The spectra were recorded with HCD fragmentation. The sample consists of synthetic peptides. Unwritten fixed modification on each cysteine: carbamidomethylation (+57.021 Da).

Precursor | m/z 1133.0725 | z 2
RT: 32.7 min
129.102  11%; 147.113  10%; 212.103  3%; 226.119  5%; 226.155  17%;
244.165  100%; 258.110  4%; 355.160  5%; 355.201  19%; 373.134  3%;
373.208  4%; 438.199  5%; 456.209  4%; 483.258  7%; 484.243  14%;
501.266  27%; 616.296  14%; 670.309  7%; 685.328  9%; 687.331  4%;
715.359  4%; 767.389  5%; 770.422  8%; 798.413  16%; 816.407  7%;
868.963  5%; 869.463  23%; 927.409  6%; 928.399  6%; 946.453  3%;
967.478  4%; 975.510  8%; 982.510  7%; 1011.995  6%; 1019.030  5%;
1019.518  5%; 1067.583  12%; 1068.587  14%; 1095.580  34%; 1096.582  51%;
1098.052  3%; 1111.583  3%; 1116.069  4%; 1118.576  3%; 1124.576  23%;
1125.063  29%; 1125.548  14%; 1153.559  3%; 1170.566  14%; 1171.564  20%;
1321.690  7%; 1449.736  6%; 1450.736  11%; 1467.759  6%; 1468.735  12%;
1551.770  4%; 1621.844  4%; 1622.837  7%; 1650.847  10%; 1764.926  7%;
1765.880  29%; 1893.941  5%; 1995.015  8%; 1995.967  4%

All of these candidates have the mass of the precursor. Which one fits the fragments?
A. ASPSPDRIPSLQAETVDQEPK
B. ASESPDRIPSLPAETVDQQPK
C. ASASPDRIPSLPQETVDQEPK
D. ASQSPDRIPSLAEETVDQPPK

The answer is ASASPDRIPSLPQETVDQEPK, option C. The matched b and y ions number 8 for A, 8 for B, 13 for C and 2 for D.

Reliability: confident, 99%
Fragment annotation: 147.113: y1 | 244.165: y2 | 373.208: y3 | 501.266: y4 | 616.296: y5 | 715.359: y6 | 816.407: y7 | 1170.566: y10 | 868.963: y15++ | 685.328: b7 | 798.413: b8 | 1095.580: b11 | 1449.736: b14 | 129.102: y1-H2O | 226.155: y2-H2O | 355.201: y3-H2O | 483.258: y4-H2O | 484.243: y4-NH3 | 212.103: b3-H2O | 767.389: b15-NH3++ | 1067.583: a11 | 226.119: PQ internal | 258.110: QE internal | 355.160: PQE internal | 373.134: DQE internal | 456.209: PQET internal | 670.309: PQETVD internal | 1068.587: a11 isotope